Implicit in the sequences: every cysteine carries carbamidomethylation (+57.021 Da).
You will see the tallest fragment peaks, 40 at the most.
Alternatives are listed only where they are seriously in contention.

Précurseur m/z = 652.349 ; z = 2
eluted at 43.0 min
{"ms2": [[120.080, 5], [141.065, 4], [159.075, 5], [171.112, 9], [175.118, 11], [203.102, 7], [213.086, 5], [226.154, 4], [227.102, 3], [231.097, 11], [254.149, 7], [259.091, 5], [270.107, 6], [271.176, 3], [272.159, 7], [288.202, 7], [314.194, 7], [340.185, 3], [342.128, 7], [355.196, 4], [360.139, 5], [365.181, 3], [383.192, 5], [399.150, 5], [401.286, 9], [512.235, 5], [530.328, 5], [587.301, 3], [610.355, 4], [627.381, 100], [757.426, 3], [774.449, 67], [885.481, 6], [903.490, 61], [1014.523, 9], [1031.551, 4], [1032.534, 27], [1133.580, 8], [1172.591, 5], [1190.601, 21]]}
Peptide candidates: {"LGTQ[+0.9840]EFPEILR": 0.99}
Elemental formula: C59H94N14O19
Share of listed intensity explained: 94%
Bonds covered: 10 of 10
Protein match: SusC-like TonB-dependent receptor (Fjoh_0736, A5FLZ8)
Residues: 139-149
Precursor neutral mass: 1302.683 Da
Stretches of unproven order: none
Assignments: y1 +R at 175.118, y2 +L at 288.202, y3 +I at 401.286, y4 +E at 530.328, y5 +P at 627.381, y5 2+ at 314.194, y6 +F at 774.449, y7 +E at 903.490, y8 +Q[+0.9840] at 1032.534, y9 +T at 1133.580, y10 +G at 1190.601, b2 +LG at 171.112, b3 +T at 272.159, y2-NH3 at 271.176, y5-NH3 at 610.355, y6-NH3 at 757.426, y7-H2O at 885.481, y8-H2O at 1014.523, y10-H2O at 1172.591, b3-H2O at 254.149, b4-H2O at 383.192, b5-H2O at 512.235, int(GT-H2O) at 141.065, int(GT) at 159.075, int(TQ[+0.9840]-CO) at 203.102, int(TQ[+0.9840]-H2O) at 213.086, int(PE) at 227.102, int(TQ[+0.9840]) at 231.097, int(Q[+0.9840]E) at 259.091, int(PEI) at 340.185, int(TQ[+0.9840]E-H2O) at 342.128, int(TQ[+0.9840]E) at 360.139, Imm-F at 120.080

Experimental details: The sample analysed here came from Flavobacterium johnsoniae UW101. Conditions of this sample: strain: UW101; extract: SDS-PAGE gel bands, trypsin digest. Cleaved with trypsin. The mass spectrometer was Orbitrap Fusion Lumos.